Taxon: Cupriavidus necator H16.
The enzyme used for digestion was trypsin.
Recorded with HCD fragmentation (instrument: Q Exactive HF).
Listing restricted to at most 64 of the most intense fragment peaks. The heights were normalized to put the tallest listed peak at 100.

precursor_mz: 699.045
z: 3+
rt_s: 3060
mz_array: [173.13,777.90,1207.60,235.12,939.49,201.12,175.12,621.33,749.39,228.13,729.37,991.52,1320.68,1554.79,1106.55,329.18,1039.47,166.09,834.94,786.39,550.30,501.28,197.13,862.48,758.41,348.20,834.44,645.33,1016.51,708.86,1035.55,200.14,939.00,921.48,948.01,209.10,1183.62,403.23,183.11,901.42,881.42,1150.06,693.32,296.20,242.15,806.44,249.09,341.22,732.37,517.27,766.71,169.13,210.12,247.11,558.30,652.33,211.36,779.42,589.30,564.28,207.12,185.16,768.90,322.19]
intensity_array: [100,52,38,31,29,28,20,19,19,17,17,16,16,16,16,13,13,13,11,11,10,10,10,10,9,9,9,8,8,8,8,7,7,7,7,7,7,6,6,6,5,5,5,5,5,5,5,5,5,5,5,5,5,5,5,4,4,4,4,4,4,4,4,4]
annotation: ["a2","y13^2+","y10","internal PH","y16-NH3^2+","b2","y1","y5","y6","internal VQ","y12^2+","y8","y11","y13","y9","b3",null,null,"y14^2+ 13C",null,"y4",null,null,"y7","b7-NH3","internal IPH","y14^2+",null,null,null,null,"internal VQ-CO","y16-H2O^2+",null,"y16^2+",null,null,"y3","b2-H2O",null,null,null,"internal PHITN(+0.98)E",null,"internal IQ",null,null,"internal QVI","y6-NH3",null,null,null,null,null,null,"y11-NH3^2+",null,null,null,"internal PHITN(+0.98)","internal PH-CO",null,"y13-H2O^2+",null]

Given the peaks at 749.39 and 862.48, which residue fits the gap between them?
The peaks are 113.09 apart, matching leucine or isoleucine (L/I) with residue mass 113.08.

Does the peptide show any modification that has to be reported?
Yes, it is modified: deamidation on N10.

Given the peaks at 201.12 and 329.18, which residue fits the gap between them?
Delta = 128.06; match: glutamine (Q) (residue mass 128.06).

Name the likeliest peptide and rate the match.
TVQVIPHITN(+0.98)EIQAFVER (0.99)

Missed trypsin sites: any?
No missed sites.

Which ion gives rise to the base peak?
At m/z 173.13 the ion is a2, which denotes the first 2 residues (TV), charge 1+, minus CO.

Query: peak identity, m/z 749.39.
mz=749.39; ion=y6; description=the last 6 residues (QAFVER), charge 1+